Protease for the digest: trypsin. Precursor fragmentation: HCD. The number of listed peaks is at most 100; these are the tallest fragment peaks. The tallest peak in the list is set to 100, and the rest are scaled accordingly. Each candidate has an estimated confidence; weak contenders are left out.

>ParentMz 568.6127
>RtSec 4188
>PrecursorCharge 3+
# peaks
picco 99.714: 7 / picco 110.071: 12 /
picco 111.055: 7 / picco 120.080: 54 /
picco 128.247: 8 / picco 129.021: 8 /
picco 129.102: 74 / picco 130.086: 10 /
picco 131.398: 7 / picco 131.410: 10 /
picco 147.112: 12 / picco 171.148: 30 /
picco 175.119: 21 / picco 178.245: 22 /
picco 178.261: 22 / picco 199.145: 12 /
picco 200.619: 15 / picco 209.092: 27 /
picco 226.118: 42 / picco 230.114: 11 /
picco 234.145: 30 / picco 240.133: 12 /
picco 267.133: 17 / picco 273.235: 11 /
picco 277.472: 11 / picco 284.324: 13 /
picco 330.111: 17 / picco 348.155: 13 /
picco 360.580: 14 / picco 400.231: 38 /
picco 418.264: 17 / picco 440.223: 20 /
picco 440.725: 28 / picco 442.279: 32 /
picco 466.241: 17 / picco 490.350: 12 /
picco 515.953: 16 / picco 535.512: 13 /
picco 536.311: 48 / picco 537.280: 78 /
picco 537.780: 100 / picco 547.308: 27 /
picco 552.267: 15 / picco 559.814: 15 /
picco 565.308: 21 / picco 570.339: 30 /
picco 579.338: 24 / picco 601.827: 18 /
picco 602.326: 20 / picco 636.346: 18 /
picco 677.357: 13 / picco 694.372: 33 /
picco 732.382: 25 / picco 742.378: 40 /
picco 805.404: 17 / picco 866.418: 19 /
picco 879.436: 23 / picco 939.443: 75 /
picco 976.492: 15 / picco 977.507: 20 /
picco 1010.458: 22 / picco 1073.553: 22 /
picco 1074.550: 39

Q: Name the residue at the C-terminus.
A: That is lysine (K).

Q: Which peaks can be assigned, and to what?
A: y1 = 147.112; y2 = 234.145; y4 = 418.264; y5 = 547.308; y6 = 694.372; y8 = 866.418; b3 = 230.114; b5 = 466.241; b6 = 565.308; b7 = 636.346; b11 = 1010.458; y1-H2O = 129.102; y1-NH3 = 130.086; y6-NH3 = 677.357; b2-H2O = 111.055; int. FEA = 348.155; immonium H = 110.071; immonium F = 120.080

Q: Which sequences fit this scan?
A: AGTHVVADSGDFEAISK
Conf.: 0.99

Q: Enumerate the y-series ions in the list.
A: y1, y2, y4, y5, y6 and y8.

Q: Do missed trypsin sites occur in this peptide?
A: No.

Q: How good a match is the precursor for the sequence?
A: The m/z calculates to 568.6127, so the error is 0.0 ppm.

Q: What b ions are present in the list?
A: b3, b5, b6, b7 and b11.